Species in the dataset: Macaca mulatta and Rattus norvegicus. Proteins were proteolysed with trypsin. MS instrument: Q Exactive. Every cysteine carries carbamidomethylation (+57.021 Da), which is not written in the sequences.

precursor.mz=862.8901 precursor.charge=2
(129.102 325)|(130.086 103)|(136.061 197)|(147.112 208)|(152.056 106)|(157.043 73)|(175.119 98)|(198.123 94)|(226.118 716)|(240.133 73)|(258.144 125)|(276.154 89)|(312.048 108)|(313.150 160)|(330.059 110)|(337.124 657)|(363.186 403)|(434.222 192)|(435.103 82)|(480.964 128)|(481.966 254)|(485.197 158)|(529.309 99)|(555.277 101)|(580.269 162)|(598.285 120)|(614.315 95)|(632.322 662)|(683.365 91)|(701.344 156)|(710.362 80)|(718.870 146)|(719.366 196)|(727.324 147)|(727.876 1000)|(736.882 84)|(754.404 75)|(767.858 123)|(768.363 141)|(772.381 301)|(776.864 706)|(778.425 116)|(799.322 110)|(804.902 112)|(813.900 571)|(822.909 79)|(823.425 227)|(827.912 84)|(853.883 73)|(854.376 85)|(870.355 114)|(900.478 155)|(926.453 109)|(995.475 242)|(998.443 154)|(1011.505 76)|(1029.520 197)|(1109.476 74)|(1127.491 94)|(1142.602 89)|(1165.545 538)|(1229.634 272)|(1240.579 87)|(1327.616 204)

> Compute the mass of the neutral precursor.
It is 1723.766 Da, since (m/z − 1.00728) × 2 gives that value.

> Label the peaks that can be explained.
147.112 y1, 276.154 y2, 363.186 y3, 434.222 y4, 632.322 y6, 799.322 y7, 870.355 y8, 998.443 y9, 1127.491 y10, 1240.579 y11, 1327.616 y12, 776.864 y14++, 485.197 b5, 598.285 b6, 727.324 b7, 926.453 b9, 129.102 y1-H2O, 130.086 y1-NH3, 258.144 y2-H2O, 614.315 y6-H2O, 701.344 y7-H3PO4, 772.381 y8-H3PO4, 900.478 y9-H3PO4, 1029.520 y10-H3PO4, 1109.476 y10-H2O, 1142.602 y11-H3PO4, 1229.634 y12-H3PO4, 727.876 y14-H3PO4++, 767.858 y14-H2O++, 580.269 b6-H2O, 995.475 b10-H3PO4, 813.900 parent-H3PO4++, 853.883 parent-H2O++, 854.376 parent-NH3++, 198.123 internal PQ-CO, 226.118 internal PQ, 313.150 internal PQS, 555.277 internal PQSLE, 683.365 internal PQSLEK, 768.363 y14-H2O++ iso1

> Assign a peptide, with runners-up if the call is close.
GDPQSLEKAS(+79.97)PTASEK, 99%

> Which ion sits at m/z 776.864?
Identity of m/z 776.864: y14++ - the last 14 residues (PQSLEKASPTASEK), charge 2+.

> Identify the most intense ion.
The peak at m/z 727.876 is assigned to y14-H3PO4++, which represents the last 14 residues (PQSLEKASPTASEK), charge 2+ after loss of phosphoric acid.